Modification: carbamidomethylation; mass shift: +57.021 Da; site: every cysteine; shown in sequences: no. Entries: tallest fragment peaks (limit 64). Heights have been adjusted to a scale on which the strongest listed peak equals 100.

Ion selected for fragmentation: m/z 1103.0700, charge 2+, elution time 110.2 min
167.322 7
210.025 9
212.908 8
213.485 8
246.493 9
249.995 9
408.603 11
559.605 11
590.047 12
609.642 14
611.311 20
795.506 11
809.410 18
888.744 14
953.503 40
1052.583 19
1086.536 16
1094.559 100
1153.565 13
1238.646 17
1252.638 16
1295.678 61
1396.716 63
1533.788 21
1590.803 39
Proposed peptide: LTGTLEGHTGWVTQIATYTR (90%)
Elemental formula: C98H153N27O31
Monoisotopic mass: 2204.1226 Da
Share of listed intensity explained: 75%
Bond coverage: 8 of 19
Protein match: Small ribosomal subunit protein RACK1 (rack-1, Q21215)
Species: Caenorhabditis elegans
Residues the ladder does not order: L1-E6, T13-I15, A16-R20
Fragment annotation:
611.311	y5
809.410	b8
953.503	y8
1052.583	y9
1094.559	precursor-NH3++
1153.565	b11
1238.646	y10
1252.638	b12
1295.678	y11
1396.716	y12
1533.788	y13
1590.803	y14

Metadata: The biological material was derived from Caenorhabditis elegans. Sample details: material: whole worms; extract: tryptic digest of worm lysate. The proteins underwent trypsin digestion. Instrument used: Q Exactive.